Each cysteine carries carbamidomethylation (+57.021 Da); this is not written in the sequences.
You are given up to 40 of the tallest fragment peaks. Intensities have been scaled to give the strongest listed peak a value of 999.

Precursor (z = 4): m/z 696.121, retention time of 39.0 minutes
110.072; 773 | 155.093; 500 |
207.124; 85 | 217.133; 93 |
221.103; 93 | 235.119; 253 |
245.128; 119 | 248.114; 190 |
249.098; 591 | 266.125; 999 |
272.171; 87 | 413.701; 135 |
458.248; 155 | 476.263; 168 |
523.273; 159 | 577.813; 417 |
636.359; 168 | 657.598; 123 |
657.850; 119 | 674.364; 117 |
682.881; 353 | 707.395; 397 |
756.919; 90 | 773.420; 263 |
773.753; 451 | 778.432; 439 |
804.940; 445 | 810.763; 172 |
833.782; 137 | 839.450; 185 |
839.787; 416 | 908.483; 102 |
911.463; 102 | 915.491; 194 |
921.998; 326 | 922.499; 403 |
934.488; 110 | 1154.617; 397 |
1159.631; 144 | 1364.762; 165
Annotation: 272.171 = y(2) +PR | 523.273 = y(4) +HN | 636.359 = y(5) +L | 707.395 = y(6) +A | 778.432 = y(7) +A | 915.491 = y(8) +H | 458.248 = y(8)++ | 1154.617 = y(11) +PAA | 577.813 = y(11)++ | 1364.762 = y(13) +PL | 682.881 = y(13)++ | 804.940 = y(15)++ +PF | 921.998 = y(17)++ +PH | 1159.631 = y(22)++ | 773.420 = y(22)+++ | 839.450 = y(24)+++ +PT | 266.125 = b(2) +HQ | 413.701 = b(8)++ | 674.364 = y(13)-NH3++ | 248.114 = b(2)-H2O | 249.098 = b(2)-NH3 | 207.124 = internal PH-CO | 217.133 = internal PF-CO | 235.119 = internal PH | 245.128 = internal PF | 476.263 = internal PGAHL | 110.072 = immonium H | 773.753 = y(22)+++ isotope | 839.787 = y(24)+++ isotope | 922.499 = y(17)++ isotope
Proposed sequence: HQPTPGAHLPHPFPLPAAHAALHNPR
Probability: 99%
Mods: none | Share of listed intensity explained: 85% | Backbone bonds with an ion: 13 of 25 | Species: Homo sapiens | Neutral mass: 2780.455 Da

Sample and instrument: In terms of species, the sample is from Homo sapiens. Protease for the digest: trypsin. Precursors were fragmented using HCD.